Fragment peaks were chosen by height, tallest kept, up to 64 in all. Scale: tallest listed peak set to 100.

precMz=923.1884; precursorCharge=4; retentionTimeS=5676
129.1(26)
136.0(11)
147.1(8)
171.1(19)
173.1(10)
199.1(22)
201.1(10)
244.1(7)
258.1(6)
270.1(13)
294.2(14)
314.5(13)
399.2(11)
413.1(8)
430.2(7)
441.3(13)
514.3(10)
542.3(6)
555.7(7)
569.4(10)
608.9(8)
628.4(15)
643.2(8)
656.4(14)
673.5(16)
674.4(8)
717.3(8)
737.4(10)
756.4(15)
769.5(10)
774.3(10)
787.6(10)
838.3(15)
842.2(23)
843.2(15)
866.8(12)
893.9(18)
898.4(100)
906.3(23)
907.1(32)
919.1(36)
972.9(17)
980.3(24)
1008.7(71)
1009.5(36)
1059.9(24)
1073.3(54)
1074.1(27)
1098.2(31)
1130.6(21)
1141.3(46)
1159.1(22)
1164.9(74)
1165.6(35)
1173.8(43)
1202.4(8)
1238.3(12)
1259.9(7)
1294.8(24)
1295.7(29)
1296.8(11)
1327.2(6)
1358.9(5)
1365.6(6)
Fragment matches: 147.1 y1 +K; 294.2 y2 +F; 441.3 y3 +F; 569.4 y4 +Q; 656.4 y5 +S; 769.5 y6 +L; 898.4 y7 +E; 842.2 y14^2+; 980.3 y16^2+ +FE; 1008.7 y17^2+ +G; 1073.3 y18^2+ +E; 1294.8 y22^2+; 1358.9 y23^2+ +K; 972.9 y25^3+ +SL; 1059.9 y27^3+ +EM; 1098.2 y28^3+ +D; 1141.3 y29^3+ +E; 1164.9 y30^3+ +A; 199.1 b2 +TP; 270.1 b3 +A; 399.2 b4 +E; 514.3 b5 +D; 643.2 b6 +E; 774.3 b7 +M; 608.9 b11^2+; 673.5 b12^2+ +E; 838.3 b15^2+ +SLE; 866.8 b16^2+ +G; 129.1 y1-18; 1365.6 y11-17; 171.1 a2; 756.4 y12^2+ or b7-18; 906.3 y23^3+ or y15^2+
Likeliest peptide: TPAEDEMSLKNESLEGFEGNEDLQKELSQFFK, firm
Modifications: none
Formula: C160H245N39O59S
Theoretical neutral mass: 3688.7091 Da
Precursor error: +4.2 ppm
Share of listed intensity explained: 61%
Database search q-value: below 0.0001
Protein: ALMS1, centrosome and basal body associated (Alms1, A0A1D5RMI8)
Position in protein: 479-510

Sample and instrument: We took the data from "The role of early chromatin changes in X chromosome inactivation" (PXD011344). Sampled organism(s): Mus musculus. Cleaved with trypsin. The spectra come from Orbitrap Fusion, and fragmentation was by HCD. Low-resolution MS/MS; allow 0.5 m/z on fragment masses.